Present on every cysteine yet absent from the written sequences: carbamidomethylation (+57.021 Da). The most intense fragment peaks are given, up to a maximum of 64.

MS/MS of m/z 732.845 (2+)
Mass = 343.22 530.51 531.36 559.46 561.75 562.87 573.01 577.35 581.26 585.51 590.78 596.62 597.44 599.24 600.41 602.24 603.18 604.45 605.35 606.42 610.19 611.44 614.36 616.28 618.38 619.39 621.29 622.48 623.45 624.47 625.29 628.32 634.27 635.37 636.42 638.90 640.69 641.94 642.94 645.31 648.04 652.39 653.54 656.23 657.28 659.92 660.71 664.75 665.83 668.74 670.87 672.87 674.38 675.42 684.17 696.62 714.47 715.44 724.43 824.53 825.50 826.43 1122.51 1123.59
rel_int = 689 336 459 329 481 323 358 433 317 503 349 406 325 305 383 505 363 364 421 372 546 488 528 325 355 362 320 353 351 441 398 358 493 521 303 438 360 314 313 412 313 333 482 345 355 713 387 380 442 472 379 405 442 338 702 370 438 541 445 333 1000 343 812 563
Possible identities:
1. KCQCHGHVDPVK (0.85)
2. KCQCHHGVDPVK (0.05)
Elemental formula: C60H97N21O18S2; Intensity explained: 11%; From protein: Multiple epidermal growth factor-like domains protein 9 (MEGF9, Q9H1U4); Protein positions: 399-410
Matched peaks (best match):
y3: 343.22
b4: 577.35
b5: 714.47
b9: 1122.51
b9+i: 1123.59

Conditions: In terms of species, the sample is from Homo sapiens. Recorded for this sample: material: cerebrospinal fluid. Protein cleavage by trypsin. Instrument: Orbitrap Fusion Lumos. The fragment scans are low resolution (about ±0.5 m/z).